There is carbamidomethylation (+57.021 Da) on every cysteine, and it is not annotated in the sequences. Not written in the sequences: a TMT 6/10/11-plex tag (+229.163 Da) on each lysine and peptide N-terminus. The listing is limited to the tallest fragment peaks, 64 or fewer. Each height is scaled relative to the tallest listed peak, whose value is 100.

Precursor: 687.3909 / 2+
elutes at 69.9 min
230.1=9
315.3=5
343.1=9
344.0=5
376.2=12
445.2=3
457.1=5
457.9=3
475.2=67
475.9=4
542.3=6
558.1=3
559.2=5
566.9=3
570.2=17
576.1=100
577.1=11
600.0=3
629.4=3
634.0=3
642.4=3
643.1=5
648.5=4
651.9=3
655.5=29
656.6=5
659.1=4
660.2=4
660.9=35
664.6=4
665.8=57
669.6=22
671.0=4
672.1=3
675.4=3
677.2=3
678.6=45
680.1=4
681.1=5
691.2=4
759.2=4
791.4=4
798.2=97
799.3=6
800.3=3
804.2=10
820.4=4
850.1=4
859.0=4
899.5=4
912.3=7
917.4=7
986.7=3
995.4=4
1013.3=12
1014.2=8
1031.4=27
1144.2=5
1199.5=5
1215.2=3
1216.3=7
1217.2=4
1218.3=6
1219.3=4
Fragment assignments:
- 576.1: y4
- 798.2: b5
- 678.6: prec-H2O(2+)
- 1031.4: y8
- 570.2: b3
- 1013.3: b7 or y8-H2O
- 577.1: y4 M+1
- 804.2: y6
- 343.1: b1
- 912.3: b6
- 917.4: y7
- 799.3: b5 M+1
- 542.3: a3
- 1199.5: b8
- 457.1: b2
- 691.2: y5
- 995.4: b7-H2O
- 558.1: y4-H2O
First choice: INIIDNTWR
Match probability: 99%
Modified residues: only the fixed ones | Elemental formula: C59[13C]4H101N16[15N]O17 | Theoretical neutral mass: 1372.7666 Da | Precursor mass error: +0.5 ppm | Matched intensity: 49% | Bonds covered: 7 of 8 | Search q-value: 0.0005 | Source protein: Metaxin (Mtx3, D3YTP3) | Order not fixed by the main ion series: T7-W8

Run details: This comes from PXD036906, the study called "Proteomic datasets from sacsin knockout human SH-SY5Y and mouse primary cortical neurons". Species: Mus musculus. Protease used: trypsin. Dissociation method: CID. Fragment masses are of low resolution, good to about 0.5 m/z.